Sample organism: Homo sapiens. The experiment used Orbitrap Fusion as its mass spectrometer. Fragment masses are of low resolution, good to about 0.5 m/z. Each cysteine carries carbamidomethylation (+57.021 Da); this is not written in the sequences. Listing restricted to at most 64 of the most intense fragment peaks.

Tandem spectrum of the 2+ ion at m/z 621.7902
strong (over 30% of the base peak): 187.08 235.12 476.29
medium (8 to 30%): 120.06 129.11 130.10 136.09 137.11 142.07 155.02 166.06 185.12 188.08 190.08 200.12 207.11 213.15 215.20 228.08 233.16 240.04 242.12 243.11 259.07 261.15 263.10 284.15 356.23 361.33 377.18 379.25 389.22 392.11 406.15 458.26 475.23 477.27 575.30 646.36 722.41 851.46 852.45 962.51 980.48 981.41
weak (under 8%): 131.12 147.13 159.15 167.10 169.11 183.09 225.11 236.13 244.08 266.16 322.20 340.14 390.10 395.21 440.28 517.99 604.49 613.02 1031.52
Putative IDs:
1. MMEEFVPHSK[Label:13C(6)15N(2)] [near certain]
Modified residues: a heavy SILAC label on K10
Share of listed intensity explained: 50%
Protein: Nck-associated protein 1 (NCKAP1, Q9Y2A7)
Location: 192-201
Species: Homo sapiens
Neutral mass: 1241.566 Da
Order taken from the database: none
What each peak is: y4 at 476.29, a2 at 235.12, y8 at 980.48, y4-H2O at 458.26, b2 at 263.10, y6 at 722.41, y1-H2O at 137.11, immonium F at 120.06, y3 at 379.25, y7 at 851.46, y4 isotope at 477.27, y2 at 242.12, y5 at 575.30, y1 at 155.02, y8 isotope at 981.41, y7 isotope at 852.45, b3 at 392.11, y8-H2O at 962.51, y2-NH3 at 225.11, p-H2O²⁺ at 613.02